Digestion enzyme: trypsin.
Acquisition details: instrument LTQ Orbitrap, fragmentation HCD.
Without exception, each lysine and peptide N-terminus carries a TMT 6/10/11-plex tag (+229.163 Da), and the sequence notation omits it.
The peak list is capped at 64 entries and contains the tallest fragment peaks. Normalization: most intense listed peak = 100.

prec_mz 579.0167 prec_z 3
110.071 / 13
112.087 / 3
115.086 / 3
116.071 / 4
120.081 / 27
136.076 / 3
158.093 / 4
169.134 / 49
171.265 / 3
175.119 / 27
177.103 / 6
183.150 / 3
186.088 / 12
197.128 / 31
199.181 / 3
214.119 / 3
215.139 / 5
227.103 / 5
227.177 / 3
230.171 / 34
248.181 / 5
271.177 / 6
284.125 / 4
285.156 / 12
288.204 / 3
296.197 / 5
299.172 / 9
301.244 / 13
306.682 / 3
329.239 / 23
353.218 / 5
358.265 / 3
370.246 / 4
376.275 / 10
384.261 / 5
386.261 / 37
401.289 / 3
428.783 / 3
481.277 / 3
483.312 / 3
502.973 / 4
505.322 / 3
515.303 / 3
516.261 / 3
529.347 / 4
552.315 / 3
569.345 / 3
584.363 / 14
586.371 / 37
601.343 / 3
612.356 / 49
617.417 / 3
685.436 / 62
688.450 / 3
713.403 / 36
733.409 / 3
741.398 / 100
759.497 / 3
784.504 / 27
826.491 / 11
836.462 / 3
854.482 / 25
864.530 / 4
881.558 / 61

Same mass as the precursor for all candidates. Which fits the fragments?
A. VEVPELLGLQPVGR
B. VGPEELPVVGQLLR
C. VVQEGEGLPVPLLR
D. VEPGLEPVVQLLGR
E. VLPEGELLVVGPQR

B; VGPEELPVVGQLLR. Matched b and y ions by option: 2 for A, 14 for B, 4 for C, 8 for D and 4 for E.

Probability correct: 99%
Ions assigned: {"y1 +R": 175.119, "y2 +L": 288.204, "y3 +L": 401.289, "y4 +Q": 529.347, "y5 +G": 586.371, "y6 +V": 685.436, "y7 +V": 784.504, "y8 +P": 881.558, "b1 +V": 329.239, "b2 +G": 386.261, "b3 +P": 483.312, "b4 +E": 612.356, "b5 +E": 741.398, "b6 +L": 854.482, "y1-17": 158.093, "y2-17": 271.177, "y3-17": 384.261, "y5-17": 569.345, "y8-17": 864.530, "a1": 301.244, "a2": 358.265, "a4": 584.363, "a5": 713.403, "a6": 826.491, "PV-28 internal": 169.134, "GQ internal": 186.088, "PV internal": 197.128, "LL-28 internal": 199.181, "PE internal": 227.103, "LL internal": 227.177, "GPE internal": 284.125, "VGQ internal": 285.156, "PVV internal": 296.197, "GQL internal": 299.172, "PVVG internal": 353.218, "PVVGQ internal": 481.277, "immonium R-17": 112.087, "whole tag": 230.171}